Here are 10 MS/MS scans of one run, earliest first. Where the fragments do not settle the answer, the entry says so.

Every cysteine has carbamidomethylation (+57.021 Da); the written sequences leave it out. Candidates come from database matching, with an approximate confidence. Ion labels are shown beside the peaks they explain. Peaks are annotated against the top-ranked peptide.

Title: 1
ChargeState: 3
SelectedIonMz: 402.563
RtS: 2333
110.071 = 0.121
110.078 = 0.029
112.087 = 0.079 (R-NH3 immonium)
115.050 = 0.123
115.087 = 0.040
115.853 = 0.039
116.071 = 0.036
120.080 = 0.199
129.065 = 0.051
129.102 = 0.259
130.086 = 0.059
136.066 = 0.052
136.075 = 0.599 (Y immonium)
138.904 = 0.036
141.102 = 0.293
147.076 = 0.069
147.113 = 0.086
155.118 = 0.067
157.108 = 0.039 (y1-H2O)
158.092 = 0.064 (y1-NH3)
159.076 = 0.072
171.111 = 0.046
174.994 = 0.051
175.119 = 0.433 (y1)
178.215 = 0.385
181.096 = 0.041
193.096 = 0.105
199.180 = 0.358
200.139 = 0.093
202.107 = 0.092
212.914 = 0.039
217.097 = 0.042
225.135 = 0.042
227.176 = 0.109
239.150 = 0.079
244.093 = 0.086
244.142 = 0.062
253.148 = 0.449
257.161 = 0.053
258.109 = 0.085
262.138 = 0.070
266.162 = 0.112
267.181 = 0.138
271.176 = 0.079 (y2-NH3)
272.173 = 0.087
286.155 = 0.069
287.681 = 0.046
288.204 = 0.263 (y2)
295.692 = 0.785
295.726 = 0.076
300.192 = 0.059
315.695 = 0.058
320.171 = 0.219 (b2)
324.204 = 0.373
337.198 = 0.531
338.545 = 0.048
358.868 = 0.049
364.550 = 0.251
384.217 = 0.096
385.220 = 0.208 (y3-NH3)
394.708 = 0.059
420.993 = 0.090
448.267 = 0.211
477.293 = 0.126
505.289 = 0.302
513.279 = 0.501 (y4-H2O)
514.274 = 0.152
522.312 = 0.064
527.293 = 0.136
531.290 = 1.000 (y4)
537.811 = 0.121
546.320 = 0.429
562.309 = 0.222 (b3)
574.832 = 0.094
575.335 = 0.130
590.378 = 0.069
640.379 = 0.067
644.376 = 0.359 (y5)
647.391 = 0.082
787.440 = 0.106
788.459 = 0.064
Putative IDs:
1. RYK[+114.0429]IENIR 0.80

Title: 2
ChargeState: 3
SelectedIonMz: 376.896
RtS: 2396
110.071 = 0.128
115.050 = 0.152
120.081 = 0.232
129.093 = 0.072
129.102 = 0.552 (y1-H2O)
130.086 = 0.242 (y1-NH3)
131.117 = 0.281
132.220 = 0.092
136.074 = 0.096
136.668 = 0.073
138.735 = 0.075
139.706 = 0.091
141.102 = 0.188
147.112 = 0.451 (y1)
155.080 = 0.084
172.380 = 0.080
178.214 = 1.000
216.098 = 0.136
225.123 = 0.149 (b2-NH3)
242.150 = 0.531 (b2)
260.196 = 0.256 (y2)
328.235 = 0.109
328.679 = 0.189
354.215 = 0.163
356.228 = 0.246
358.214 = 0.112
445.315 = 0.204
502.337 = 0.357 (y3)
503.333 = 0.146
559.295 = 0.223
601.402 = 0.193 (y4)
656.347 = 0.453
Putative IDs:
1. LQASQVK[+114.0429]LK 0.95

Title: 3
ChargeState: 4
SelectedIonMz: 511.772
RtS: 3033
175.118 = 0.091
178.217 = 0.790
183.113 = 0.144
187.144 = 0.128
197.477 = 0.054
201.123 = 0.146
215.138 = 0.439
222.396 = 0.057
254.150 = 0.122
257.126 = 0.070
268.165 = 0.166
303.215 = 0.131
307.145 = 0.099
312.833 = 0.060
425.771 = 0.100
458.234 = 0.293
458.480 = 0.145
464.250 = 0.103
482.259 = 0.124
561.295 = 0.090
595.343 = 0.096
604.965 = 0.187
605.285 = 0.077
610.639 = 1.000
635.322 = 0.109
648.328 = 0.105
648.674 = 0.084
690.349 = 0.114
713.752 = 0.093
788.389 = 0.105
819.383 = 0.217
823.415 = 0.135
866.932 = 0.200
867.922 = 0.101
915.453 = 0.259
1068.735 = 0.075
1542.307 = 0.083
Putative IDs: none found

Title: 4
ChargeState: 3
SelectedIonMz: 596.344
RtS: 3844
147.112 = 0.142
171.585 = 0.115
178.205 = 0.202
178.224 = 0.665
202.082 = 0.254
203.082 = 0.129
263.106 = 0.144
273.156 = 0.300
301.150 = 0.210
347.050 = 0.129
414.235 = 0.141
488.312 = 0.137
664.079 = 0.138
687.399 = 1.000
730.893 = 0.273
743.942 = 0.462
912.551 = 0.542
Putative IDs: not identified

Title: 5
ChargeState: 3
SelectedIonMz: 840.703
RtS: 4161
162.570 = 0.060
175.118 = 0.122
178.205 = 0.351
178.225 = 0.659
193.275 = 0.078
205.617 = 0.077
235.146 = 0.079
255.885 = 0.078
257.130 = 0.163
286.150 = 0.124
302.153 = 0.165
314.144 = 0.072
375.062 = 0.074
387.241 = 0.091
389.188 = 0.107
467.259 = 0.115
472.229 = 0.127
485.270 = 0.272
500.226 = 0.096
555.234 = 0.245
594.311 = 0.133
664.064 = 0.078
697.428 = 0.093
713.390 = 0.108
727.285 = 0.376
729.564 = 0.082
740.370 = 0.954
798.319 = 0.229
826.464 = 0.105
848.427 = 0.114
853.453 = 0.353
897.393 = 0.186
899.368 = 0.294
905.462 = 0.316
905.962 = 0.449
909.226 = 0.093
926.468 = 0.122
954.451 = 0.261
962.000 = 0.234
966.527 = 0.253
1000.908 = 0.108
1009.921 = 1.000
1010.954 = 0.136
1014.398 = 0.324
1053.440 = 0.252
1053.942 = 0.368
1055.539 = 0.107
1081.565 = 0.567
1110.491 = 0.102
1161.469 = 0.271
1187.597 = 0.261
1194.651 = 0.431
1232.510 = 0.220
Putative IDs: not identified

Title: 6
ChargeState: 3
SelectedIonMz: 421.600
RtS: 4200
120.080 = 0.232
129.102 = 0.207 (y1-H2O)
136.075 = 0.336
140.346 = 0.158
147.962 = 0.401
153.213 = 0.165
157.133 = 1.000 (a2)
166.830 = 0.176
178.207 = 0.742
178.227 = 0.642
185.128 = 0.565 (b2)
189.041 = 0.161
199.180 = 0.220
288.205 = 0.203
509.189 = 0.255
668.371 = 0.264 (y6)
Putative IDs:
1. ALALLLSVHTPK 0.60

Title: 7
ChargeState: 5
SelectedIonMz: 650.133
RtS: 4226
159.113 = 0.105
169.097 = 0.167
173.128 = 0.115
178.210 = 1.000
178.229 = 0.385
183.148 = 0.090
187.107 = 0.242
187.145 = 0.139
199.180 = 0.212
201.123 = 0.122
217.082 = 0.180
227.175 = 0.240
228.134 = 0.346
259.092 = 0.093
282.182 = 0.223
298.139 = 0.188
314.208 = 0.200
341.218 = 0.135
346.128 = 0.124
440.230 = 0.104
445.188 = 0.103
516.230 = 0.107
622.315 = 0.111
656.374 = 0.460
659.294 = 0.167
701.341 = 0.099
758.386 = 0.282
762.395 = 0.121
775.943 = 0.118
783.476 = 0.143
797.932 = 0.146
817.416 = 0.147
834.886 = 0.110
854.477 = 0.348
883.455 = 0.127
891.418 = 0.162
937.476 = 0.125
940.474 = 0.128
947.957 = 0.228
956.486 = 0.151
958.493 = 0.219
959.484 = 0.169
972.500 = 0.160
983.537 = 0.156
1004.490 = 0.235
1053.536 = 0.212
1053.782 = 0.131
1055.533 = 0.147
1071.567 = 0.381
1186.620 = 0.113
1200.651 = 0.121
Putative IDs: none found

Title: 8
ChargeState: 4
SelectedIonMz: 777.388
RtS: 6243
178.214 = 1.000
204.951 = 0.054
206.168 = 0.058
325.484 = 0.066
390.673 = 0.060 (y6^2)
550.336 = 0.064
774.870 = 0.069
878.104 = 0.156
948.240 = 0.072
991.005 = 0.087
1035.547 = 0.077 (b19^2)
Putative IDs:
1. SRIFPGDTILETGEVIPPM[+15.9949]KEFPDQHH 0.60

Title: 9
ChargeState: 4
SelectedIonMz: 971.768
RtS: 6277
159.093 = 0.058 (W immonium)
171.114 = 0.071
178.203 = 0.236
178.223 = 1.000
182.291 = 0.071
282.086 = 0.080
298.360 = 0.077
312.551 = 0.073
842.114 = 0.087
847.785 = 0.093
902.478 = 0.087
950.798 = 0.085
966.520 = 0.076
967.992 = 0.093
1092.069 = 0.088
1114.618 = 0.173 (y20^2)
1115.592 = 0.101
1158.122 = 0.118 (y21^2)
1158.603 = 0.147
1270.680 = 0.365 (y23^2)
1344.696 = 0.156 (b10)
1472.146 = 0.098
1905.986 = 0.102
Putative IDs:
1. WLK[+114.0429]QNVQGLYPQSPLLSTIAEFALKEEPVDVEK 0.60

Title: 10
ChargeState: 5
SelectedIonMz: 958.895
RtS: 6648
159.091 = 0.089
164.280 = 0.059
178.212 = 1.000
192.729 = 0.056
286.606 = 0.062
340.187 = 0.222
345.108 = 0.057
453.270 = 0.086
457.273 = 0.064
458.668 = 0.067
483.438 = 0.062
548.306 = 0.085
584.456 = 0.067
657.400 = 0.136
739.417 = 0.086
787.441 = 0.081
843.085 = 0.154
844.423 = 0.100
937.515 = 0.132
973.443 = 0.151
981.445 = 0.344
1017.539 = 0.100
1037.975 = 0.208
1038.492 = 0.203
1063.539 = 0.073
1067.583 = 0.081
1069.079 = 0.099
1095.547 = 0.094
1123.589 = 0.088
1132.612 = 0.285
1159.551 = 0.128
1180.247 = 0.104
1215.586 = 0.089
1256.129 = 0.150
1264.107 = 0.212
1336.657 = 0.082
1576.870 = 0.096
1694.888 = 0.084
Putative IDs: no peptide assigned

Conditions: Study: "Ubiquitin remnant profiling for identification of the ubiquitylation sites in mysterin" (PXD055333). The sample was prepared from Homo sapiens. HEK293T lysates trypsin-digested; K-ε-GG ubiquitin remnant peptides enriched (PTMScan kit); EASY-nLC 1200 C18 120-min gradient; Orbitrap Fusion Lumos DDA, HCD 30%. Sample details: strain: HEK293T; material: cells; genotype: mysterin RING finger mutant (H4014N) overexpression; extract: K-ε-GG ubiquitin remnant peptide enrichment. Proteins were digested with trypsin. These are HCD spectra acquired on Orbitrap Fusion Lumos.